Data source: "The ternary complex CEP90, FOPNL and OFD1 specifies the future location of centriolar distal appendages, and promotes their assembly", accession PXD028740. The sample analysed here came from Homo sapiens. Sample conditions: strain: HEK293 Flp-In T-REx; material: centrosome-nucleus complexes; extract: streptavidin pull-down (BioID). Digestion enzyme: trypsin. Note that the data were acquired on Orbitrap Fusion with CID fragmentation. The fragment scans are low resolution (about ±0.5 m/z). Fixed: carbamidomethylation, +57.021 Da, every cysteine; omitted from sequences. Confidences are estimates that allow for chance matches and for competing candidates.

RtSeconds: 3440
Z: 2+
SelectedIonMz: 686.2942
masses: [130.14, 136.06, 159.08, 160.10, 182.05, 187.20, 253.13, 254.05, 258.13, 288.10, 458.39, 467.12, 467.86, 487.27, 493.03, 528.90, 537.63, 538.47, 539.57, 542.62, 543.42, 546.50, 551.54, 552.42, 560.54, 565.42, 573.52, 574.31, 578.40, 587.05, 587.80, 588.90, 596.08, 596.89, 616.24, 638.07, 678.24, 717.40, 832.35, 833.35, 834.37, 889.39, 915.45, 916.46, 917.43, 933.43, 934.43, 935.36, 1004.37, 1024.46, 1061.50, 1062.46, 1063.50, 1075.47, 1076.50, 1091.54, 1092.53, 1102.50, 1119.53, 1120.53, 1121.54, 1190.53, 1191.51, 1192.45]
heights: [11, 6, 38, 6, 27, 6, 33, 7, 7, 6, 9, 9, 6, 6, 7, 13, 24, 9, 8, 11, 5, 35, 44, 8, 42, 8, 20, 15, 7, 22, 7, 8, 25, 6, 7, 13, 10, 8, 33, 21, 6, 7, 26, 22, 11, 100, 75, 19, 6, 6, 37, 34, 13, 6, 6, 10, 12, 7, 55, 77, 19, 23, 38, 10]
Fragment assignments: 182.05 = y1+, 253.13 = y2+, 487.27 = b4+, 616.24 = b5+, 717.40 = b6+, 832.35 = b7+, 933.43 = b8+, 1119.53 = b9+, 560.54 = b9++, 1190.53 = b10+, 915.45 = b8-H2O+, 1102.50 = b9-NH3+, 1091.54 = a9+, 136.06 = immonium Y, 159.08 = immonium W, 833.35 = b7+ iso1, 934.43 = b8+ iso1
Best match: NTRDETDTWAY
How sure: 0.99
Close rivals: nothing close
Chemical formula: C58H82N16O23; Calculated monoisotopic mass: 1370.5739 Da; Cleavages seen: 7 of 10; Source protein: M-phase phosphoprotein 8 (MPHOSPH8, Q99549); Species: Homo sapiens; Specificity: one end was not made by the enzyme; Order not shown by the fragments: N1-D4